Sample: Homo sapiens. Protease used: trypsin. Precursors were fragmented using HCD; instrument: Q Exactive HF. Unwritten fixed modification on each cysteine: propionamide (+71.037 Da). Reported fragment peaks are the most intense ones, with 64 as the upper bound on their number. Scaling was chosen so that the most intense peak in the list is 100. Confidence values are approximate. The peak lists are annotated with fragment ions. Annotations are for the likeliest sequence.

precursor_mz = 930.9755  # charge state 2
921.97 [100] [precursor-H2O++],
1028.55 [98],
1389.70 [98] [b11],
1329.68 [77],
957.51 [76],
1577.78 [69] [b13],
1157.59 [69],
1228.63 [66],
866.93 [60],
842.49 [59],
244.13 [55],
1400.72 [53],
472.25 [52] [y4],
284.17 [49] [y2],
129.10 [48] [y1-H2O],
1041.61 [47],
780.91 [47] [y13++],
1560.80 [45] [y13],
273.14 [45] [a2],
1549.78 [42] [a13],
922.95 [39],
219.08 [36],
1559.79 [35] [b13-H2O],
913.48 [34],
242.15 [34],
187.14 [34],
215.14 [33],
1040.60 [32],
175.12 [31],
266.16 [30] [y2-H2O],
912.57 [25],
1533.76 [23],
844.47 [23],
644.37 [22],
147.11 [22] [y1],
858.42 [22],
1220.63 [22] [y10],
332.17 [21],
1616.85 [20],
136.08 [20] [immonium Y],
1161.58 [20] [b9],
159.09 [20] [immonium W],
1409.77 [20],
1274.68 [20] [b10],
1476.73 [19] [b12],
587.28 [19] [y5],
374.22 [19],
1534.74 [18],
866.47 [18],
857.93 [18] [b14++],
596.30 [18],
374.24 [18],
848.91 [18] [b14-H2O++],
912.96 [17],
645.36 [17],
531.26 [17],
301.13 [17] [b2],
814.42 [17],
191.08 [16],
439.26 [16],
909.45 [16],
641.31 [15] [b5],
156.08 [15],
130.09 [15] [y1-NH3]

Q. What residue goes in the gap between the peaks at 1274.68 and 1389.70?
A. That is a gap of 115.02, so it matches aspartate (D) (residue mass 115.03).

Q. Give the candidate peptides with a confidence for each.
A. NWPSRPYLFLDSTHK
ID confidence: very high

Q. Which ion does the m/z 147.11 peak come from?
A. The ion y1 gives the peak at m/z 147.11; it corresponds to the last residue (K), charge 1+.